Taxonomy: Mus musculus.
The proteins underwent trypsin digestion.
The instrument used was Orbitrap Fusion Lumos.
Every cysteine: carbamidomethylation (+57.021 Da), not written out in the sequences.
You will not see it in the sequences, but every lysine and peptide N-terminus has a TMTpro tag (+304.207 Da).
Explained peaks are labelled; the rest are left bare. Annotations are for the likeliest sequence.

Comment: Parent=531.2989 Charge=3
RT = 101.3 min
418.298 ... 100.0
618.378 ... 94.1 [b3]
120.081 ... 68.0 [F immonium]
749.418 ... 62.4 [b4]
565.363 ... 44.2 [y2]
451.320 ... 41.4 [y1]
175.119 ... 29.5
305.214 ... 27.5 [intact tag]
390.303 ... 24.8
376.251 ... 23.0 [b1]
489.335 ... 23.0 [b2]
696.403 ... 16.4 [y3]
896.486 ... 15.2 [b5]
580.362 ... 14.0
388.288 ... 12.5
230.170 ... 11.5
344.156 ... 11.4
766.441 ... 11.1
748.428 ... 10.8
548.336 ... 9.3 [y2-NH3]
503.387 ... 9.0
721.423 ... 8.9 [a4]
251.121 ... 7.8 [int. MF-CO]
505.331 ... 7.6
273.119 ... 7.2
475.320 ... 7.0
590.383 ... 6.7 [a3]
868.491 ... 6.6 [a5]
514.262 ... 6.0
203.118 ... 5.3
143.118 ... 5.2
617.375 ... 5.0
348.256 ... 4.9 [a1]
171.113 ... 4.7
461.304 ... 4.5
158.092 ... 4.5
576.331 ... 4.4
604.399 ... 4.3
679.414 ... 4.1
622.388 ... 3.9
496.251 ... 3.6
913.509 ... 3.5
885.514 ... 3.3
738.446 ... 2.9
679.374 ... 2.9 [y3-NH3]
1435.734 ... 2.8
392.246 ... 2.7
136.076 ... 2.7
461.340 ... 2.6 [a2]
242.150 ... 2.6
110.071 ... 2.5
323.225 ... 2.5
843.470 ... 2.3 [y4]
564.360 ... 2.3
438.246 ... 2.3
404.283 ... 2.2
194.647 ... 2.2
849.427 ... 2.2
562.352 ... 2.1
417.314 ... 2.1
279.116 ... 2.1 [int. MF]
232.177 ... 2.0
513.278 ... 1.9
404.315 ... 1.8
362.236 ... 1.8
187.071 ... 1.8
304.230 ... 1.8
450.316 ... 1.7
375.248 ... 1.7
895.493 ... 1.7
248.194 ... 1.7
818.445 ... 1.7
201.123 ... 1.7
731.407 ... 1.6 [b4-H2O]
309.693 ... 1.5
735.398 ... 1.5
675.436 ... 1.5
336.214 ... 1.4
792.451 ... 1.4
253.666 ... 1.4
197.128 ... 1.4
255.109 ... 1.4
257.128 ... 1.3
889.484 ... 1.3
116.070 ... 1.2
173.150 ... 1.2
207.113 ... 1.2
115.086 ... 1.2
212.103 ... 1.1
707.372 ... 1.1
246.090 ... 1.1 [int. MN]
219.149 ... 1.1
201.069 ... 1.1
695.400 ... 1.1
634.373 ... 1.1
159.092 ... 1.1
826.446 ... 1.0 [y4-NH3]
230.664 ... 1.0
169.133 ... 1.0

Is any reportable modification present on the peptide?
No.

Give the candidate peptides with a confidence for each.
1) AIEMFMNK (confidence 99%)

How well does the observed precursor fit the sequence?
Theoretical m/z = 531.2992, thus error = -0.6 ppm.